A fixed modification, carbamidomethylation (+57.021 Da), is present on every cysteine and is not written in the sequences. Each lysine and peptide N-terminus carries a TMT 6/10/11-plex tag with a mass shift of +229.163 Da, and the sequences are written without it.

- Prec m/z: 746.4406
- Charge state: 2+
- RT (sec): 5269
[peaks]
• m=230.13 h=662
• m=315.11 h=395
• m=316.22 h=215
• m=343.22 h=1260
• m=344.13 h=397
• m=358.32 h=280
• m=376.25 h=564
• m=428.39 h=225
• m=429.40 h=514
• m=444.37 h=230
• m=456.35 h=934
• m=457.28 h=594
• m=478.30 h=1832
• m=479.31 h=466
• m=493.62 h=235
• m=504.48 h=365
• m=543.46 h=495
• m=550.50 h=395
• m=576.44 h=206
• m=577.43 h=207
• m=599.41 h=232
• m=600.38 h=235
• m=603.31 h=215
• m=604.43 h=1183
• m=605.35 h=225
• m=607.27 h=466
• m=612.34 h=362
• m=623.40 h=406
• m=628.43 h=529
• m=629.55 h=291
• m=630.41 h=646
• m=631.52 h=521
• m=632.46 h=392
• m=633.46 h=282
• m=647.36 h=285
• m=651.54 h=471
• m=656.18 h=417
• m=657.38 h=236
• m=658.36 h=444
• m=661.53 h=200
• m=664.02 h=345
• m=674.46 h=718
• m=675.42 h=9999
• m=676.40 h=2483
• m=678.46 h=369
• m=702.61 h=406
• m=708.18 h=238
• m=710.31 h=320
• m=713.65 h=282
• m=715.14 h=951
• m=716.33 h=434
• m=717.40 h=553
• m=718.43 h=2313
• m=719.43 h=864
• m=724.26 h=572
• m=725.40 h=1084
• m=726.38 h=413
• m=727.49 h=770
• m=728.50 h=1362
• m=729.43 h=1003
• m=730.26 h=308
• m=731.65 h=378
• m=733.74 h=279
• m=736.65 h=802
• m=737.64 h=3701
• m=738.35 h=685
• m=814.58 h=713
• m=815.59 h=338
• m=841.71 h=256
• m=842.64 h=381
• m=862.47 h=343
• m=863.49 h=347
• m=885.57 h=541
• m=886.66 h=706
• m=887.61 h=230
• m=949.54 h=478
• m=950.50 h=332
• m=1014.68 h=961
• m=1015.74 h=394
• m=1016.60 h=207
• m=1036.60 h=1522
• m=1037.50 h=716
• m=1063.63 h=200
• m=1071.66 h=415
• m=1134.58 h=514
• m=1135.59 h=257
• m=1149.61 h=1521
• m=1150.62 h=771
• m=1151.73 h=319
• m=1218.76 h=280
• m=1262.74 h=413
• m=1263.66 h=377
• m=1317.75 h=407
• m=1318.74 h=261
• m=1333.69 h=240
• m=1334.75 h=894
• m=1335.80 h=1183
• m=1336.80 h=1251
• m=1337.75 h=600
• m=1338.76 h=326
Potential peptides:
1) LLSSLAAEGFVR (confidence 0.99)
Modified residues: only the fixed ones
Molecular formula: C65[13C]4H115N16[15N]O19
Monoisotopic mass: 1490.8660 Da
Precursor error: +0.5 ppm
From protein: UvrABC system protein A (uvrA, Q31PZ0)
Protein positions: 189-200
Residues whose order the peaks leave open: L5-A6
Marked peaks: 343.22 = b1, 428.39 = a2, 456.35 = b2, 478.30 = y4, 479.31 = y4+i, 543.46 = b3, 607.27 = y5, 612.34 = b4-H2O, 630.41 = b4, 678.46 = y6, 725.40 = b5-H2O, 726.38 = b5-H2O+i, 737.64 = precursor-H2O^2, 814.58 = b6, 815.59 = b6+i, 862.47 = y8, 885.57 = b7, 949.54 = y9, 950.50 = y9+i, 1014.68 = b8, 1015.74 = b8+i, 1036.60 = y10, 1037.50 = y10+i, 1071.66 = b9, 1149.61 = y11, 1150.62 = y11+i, 1218.76 = b10, 1317.75 = b11, 1318.74 = b11+i

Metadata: The sample is from Synechococcus elongatus PCC 7942 = FACHB-805. Recorded for this sample: strain: PCC 7942; time: dusk; extract: insoluble pellet fraction. The digestion used trypsin. Which instrument and fragmentation? Orbitrap Fusion Lumos and CID. Fragments were measured at unit resolution, so match them within 0.5 m/z.